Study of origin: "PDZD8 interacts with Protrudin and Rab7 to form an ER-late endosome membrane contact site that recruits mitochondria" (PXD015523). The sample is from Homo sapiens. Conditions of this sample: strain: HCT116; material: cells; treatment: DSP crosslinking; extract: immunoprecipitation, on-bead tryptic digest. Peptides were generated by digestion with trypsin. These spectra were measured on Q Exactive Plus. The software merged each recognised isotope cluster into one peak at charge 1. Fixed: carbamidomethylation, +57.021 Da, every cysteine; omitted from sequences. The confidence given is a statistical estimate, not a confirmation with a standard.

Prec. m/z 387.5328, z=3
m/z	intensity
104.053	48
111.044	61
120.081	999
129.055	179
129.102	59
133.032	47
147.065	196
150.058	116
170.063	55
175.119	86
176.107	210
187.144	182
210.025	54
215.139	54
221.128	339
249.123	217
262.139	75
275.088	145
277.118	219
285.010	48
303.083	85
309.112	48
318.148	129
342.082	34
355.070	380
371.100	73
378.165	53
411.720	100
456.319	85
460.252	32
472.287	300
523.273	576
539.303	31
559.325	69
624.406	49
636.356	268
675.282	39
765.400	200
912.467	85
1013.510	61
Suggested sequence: FTFELPNHR [high]
Modified residues: none | Formula: C54H77N15O14 | Calculated monoisotopic mass: 1159.5774 Da | Backbone bonds with an ion: 6 of 8 | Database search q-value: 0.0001 | Source protein: Bridge-like lipid transfer protein family member 1 (BLTP1, Q2LD37) | Organism: Homo sapiens | Order not shown by the fragments: P6-H8
Peak identities: 120.081 [Imm-F], 175.119 [y(1)], 221.128 [a(2)], 249.123 [b(2)], 262.139 [y(4)++], 277.118 [int. FE], 378.165 [int. TFE], 523.273 [y(4)], 636.356 [y(5)], 765.400 [y(6)], 912.467 [y(7)], 1013.510 [y(8)]